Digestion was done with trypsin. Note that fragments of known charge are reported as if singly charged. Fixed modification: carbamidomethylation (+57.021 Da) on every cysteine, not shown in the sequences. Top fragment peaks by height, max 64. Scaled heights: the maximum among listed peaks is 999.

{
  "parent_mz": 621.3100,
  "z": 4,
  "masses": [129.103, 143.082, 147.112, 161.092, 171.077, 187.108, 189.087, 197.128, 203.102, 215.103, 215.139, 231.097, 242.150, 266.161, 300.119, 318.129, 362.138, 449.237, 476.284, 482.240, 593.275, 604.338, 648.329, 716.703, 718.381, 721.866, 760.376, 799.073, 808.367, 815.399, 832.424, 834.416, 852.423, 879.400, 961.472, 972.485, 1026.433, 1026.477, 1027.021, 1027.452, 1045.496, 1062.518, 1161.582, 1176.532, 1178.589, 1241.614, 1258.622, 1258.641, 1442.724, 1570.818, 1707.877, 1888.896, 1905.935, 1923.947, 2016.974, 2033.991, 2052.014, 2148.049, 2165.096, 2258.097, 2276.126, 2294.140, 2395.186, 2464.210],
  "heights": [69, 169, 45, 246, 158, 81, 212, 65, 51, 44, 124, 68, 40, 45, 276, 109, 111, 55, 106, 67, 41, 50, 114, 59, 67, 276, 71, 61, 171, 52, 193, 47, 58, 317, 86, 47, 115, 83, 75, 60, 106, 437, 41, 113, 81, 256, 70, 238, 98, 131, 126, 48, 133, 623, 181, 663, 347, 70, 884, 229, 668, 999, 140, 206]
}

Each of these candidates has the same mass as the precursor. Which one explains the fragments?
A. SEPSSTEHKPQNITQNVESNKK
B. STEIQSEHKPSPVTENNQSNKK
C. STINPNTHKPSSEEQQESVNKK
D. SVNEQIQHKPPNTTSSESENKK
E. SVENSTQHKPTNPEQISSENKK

Option B, STEIQSEHKPSPVTENNQSNKK.

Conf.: firm, 99%
Annotation: 129.103 [y1-H2O] | 147.112 [y1] | 161.092 [a2] | 171.077 [b2-H2O] | 189.087 [b2] | 197.128 [int. PV] | 203.102 [int. TE-CO] | 231.097 [int. TE] | 242.150 [int. IQ] | 266.161 [int. HK] | 300.119 [b3-H2O] | 318.129 [b3] | 476.284 [y4] | 482.240 [int. SEHK] | 604.338 [y5] | 718.381 [y6] | 721.866 [y13++] | 799.073 [y21+++] | 815.399 [y7-NH3] | 832.424 [y7] | 961.472 [y8] | 1045.496 [y9-NH3] | 1062.518 [y9] | 1161.582 [y10] | 1241.614 [y11-NH3] | 1258.641 [y11] | 1442.724 [y13] | 1570.818 [y14] | 1707.877 [y15] | 1905.935 [y17-H2O] | 1923.947 [y17] | 2033.991 [y18-H2O] | 2052.014 [y18] | 2148.049 [y19-NH3] | 2165.096 [y19] | 2276.126 [y20-H2O] | 2294.140 [y20] | 2395.186 [y21]